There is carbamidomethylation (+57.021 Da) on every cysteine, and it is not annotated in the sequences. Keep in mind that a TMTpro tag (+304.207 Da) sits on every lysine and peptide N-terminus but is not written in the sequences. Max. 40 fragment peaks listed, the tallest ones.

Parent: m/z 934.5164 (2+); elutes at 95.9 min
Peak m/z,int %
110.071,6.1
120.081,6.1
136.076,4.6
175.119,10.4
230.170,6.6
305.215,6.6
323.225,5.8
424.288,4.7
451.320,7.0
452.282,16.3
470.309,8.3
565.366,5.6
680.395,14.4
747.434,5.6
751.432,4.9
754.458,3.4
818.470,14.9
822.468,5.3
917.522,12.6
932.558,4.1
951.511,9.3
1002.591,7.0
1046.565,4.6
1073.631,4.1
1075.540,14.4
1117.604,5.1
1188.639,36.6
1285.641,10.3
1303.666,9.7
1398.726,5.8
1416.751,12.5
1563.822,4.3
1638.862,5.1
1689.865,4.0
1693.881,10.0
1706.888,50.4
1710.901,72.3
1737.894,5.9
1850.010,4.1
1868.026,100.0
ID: FLDAAEYGNIPVVR
ID confidence: 99%
Mods: only the fixed ones
Precursor mass error: +1.0 ppm
Intensity explained: 56%
Backbone bonds with an ion: 10 of 13
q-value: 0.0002
Observed mass: 1867.018 Da
Fragment ions: y1+ 175.119, y4+ 470.309, y7+ 754.458, y8+ 917.522, y9+ 1046.565, y10+ 1117.604, y11+ 1188.639, y12+ 1303.666, y13+ 1416.751, b1+ 452.282, b2+ 565.366, b3+ 680.395, b4+ 751.432, b5+ 822.468, b6+ 951.511, b9+ 1285.641, b10+ 1398.726, a1+ 424.288, prec+ 1868.026, immonium F 120.081, immonium Y 136.076, cleaved tag 305.215
Likely interfering peptide: VASGQALAAFCLTEPSSGSDVASIR (3+, m/z 933.48): b5+ 747.434, b6+ 818.470, b8+ 1002.591, b9+ 1073.631, y11+ 1075.540

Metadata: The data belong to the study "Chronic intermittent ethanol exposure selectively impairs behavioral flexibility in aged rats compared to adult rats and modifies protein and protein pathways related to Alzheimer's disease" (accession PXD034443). Taxonomy: Rattus norvegicus. Sample details: material: hippocampus; time: young adult (8 weeks old at start); tmt mix: ethanol gavage and water gavage rats; fraction: 5. Proteins were cut into peptides with trypsin. Acquired on Q Exactive HF.